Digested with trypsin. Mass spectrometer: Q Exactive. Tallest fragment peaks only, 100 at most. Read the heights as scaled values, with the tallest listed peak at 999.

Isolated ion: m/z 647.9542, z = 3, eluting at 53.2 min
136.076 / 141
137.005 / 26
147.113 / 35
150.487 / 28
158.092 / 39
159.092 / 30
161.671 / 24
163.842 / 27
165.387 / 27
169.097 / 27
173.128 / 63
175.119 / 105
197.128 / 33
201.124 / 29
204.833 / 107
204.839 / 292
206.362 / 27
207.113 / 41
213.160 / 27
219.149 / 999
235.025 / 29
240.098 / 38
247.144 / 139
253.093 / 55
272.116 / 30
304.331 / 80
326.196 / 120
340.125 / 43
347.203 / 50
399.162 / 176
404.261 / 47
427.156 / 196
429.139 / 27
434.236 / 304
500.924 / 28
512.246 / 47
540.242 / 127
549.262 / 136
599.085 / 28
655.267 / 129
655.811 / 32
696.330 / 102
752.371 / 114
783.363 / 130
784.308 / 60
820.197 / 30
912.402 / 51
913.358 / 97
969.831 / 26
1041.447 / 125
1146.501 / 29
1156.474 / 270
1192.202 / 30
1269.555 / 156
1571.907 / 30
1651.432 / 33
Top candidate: FVSSDHLDEESFN[Deamidated]STAR [high]
Modifications: deamidation on N13
Matched intensity: 55%
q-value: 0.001
Observed mass: 1940.841 Da
Assignments: 219.149 -> a2+; 434.236 -> y4+; 1156.474 -> y10+; 427.156 -> SSDH internal; 1269.555 -> y11+; 247.144 -> b2+; 549.262 -> y5+; 783.363 -> y7+; 1041.447 -> y9+; 175.119 -> y1+; 696.330 -> y6+; 253.093 -> DH internal; 912.402 -> y8+; 347.203 -> y3+; 340.125 -> SDH internal; 158.092 -> y1-NH3+